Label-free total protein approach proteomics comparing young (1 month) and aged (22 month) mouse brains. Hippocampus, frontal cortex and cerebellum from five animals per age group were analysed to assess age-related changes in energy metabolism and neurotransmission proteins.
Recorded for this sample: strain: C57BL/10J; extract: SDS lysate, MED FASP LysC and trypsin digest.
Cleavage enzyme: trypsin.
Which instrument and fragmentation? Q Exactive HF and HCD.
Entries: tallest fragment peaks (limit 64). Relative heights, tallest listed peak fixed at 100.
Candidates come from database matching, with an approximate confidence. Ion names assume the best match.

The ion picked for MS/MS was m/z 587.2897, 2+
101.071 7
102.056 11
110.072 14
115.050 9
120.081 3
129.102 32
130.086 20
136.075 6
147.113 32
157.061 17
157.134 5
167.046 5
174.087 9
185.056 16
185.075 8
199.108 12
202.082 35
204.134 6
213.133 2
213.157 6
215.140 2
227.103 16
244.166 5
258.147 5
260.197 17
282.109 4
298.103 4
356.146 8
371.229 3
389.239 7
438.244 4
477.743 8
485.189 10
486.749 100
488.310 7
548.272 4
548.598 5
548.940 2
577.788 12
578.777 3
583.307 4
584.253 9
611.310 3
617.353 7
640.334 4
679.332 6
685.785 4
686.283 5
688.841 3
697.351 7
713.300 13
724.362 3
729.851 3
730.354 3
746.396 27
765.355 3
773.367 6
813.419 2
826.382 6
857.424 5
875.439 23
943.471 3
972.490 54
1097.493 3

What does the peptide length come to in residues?
Peptide length = 10 residues.

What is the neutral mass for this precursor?
In daltons, 1172.565, from (m/z − 1.00728) × 2.

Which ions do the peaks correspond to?
m/z 147.113: y1 +K
m/z 260.197: y2 +L
m/z 389.239: y3 +E
m/z 488.310: y4 +V
m/z 617.353: y5 +E
m/z 746.396: y6 +E
m/z 875.439: y7 +E
m/z 972.490: y8 +P
m/z 486.749: y8 2+
m/z 202.082: b2 +SN
m/z 129.102: y1-H2O
m/z 130.086: y1-NH3
m/z 371.229: y3-H2O
m/z 857.424: y7-H2O
m/z 477.743: y8-H2O 2+
m/z 185.056: b2-NH3
m/z 282.109: b3-NH3
m/z 174.087: a2
m/z 578.777: prec-NH3 2+
m/z 199.108: int PE-CO
m/z 227.103: int PE
m/z 356.146: int PEE
m/z 485.189: int PEEE
m/z 584.253: int PEEEV
m/z 713.300: int PEEEVE
m/z 102.056: immonium E

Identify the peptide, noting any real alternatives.
SNPEEEVELK (0.90)

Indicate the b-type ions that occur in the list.
b2.

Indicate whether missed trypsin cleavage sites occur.
The peptide contains none.